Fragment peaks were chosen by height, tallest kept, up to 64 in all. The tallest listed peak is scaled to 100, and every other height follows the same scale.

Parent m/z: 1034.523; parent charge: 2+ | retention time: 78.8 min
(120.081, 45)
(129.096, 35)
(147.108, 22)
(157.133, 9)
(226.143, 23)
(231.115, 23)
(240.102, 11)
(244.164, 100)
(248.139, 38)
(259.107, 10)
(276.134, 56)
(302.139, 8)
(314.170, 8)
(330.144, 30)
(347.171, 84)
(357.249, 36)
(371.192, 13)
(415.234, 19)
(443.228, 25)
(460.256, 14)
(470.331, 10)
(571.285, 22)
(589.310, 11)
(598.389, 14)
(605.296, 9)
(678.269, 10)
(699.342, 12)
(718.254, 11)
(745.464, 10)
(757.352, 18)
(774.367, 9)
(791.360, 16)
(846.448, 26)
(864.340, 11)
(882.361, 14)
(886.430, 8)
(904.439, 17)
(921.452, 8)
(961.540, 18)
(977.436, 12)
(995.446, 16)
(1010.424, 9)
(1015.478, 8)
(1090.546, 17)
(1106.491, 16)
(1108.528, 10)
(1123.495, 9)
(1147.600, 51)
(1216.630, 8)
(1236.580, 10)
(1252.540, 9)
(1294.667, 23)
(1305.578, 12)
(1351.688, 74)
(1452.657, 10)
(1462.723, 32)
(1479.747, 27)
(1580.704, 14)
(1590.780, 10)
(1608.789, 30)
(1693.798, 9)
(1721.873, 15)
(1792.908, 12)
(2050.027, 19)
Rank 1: QFALEQGFGEDTFQILPK - 99%
Molecular formula: C96H142N22O29
Intensity explained: 66%
Backbone bonds with an ion: 13 of 17
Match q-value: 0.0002
Precursor neutral mass: 2067.031 Da
Order taken from the database: Q1-F2, G9-E10, D11-T12, P17-K18
Labelled peaks:
mz,ion
120.081,Imm-F
244.164,y2+
248.139,a2+
259.107,b2-NH3+
276.134,b2+
314.170,int ALE
330.144,b3-NH3+
347.171,b3+
357.249,y3+
371.192,int LEQ
443.228,b4-NH3+
460.256,b4+
470.331,y4+
571.285,b5-H2O+
598.389,y5+
699.342,b6-H2O+
745.464,y6+
757.352,b7-NH3+
921.452,b8+
961.540,y8+
1147.600,y10+
1294.667,y11+
1305.578,b12-H2O+
1351.688,y12+
1462.723,y13-NH3+
1479.747,y13+
1580.704,b14-H2O+
1590.780,y14-H2O+
1608.789,y14+
1693.798,b15-H2O+
1721.873,y15+
1792.908,y16+

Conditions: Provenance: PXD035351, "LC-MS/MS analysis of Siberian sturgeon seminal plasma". Sample organism: Acipenser baerii. The sample: material: seminal plasma; treatment: LH-RH injection. enzyme=trypsin. Instrument = Orbitrap Exploris 480.